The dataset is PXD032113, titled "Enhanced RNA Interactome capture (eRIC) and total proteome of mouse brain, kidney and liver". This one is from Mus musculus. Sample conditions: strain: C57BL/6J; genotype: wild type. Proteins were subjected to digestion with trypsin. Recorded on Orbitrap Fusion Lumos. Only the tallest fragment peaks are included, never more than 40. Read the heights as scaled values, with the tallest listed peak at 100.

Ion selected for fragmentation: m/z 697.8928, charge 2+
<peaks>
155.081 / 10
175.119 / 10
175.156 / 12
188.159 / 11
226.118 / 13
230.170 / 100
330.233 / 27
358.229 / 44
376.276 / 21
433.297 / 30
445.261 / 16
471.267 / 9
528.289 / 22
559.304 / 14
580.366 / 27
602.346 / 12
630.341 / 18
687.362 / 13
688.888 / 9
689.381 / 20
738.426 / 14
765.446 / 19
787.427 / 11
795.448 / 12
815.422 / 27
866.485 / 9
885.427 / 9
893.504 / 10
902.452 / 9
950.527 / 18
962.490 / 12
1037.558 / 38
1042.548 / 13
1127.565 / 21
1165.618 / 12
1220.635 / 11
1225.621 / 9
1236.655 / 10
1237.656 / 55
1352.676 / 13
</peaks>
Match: [TMT6plex]-QSGGAGQFGK[TMT6plex] (confidence 99%)
Modifications: a TMT 6/10/11-plex tag on the N-terminus and a TMT 6/10/11-plex tag on K10 | Molecular formula: C55[13C]8H101N15[15N]2O18 | Monoisotopic mass: 1393.7720 Da | Explained intensity: 63% | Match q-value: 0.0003
Peak identities:
* 376.276 = y1 +K[TMT6plex]
* 433.297 = y2 +G
* 580.366 = y3 +F
* 765.446 = y5 +GQ
* 893.504 = y7 +GA
* 950.527 = y8 +G
* 1037.558 = y9 +S
* 358.229 = b1 +[TMT6plex]-Q
* 445.261 = b2 +S
* 559.304 = b4 +GG
* 630.341 = b5 +A
* 687.362 = b6 +G
* 815.422 = b7 +Q
* 962.490 = b8 +F
* 330.233 = a1
* 602.346 = a5
* 787.427 = a7
* 688.888 = p-H2O(2+)
* 689.381 = p-NH3(2+)
* 230.170 = whole tag